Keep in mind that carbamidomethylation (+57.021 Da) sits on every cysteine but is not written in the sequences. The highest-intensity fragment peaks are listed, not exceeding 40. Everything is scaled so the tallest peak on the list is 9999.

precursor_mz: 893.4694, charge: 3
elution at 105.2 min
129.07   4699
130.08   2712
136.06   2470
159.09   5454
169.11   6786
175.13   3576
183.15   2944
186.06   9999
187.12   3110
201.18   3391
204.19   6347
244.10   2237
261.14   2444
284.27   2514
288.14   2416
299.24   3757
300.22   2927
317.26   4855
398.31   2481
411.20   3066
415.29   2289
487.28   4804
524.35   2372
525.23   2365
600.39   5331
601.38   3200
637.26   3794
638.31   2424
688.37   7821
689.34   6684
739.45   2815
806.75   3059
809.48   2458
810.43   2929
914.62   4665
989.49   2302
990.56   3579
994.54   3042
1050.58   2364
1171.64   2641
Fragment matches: {"204.19": "y2", "317.26": "y3", "487.28": "y5", "244.10": "y5 2+", "600.39": "y6", "914.62": "y8", "1171.64": "y11", "186.06": "b2", "299.24": "b3", "1050.58": "b9", "129.07": "y1-H2O", "169.11": "b2-NH3", "809.48": "b7-NH3 or b16-H2O 2+", "159.09": "immonium W"}
Best match: GQLDIWLSHESGLAGAEWQLGLLGK
Confidence in the match: 90%
Mods: none
Precursor mass error: -0.0 ppm
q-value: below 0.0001
Observed mass: 2677.386 Da

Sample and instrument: The sample material stems from Mycolicibacterium smegmatis. The sample: material: whole cells; medium: Middlebrook 7H9; time: mid-exponential phase (OD600 0.8); genotype: wild type. Proteins were subjected to digestion with trypsin. Instrument: Orbitrap Fusion. Fragment m/z values are accurate only to about 0.5.